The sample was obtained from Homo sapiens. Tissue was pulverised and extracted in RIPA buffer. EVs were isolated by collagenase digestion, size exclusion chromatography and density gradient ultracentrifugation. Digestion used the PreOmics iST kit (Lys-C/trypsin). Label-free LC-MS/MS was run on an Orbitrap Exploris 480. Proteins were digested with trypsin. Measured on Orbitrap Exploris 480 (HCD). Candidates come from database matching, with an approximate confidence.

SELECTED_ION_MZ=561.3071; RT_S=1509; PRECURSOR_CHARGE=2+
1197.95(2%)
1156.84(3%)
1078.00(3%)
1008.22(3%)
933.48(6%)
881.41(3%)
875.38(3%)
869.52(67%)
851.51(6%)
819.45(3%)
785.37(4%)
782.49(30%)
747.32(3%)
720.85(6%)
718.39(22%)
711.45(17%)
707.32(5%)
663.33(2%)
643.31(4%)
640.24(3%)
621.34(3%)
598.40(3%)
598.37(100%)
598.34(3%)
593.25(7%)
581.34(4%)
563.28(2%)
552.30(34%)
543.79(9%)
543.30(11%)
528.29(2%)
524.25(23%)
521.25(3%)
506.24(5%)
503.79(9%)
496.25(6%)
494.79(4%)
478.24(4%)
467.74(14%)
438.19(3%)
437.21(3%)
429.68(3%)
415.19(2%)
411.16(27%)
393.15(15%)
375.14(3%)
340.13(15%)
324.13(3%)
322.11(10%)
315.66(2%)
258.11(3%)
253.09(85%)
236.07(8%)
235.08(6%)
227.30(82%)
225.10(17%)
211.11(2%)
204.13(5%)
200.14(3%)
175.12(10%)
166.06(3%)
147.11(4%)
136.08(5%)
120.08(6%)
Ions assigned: {"y1 +R": 175.12, "y5": 598.37, "y6 +I": 711.45, "y7 +A": 782.49, "y8 +S": 869.52, "y9²⁺ +H": 503.79, "b2 +DH": 253.09, "b3 +S": 340.13, "b4 +A": 411.16, "b5 +I": 524.25, "y5-NH3": 581.34, "y8-H2O": 851.51, "y9-H2O²⁺": 494.79, "b2-H2O": 235.08, "b3-H2O": 322.11, "b4-H2O": 393.15, "b5-H2O": 506.24, "a2": 225.10, "a5": 496.25, "precursor-H2O²⁺": 552.30}
Interpretation: DHSAIPVINR
Match confidence: confident, 99%
Calculated monoisotopic mass: 1120.5989 Da
Mass error: +0.7 ppm
Explained intensity: 64%
From protein: Aminopeptidase N (ANPEP, P15144)
Taxon: Homo sapiens
Neutral mass: 1120.600 Da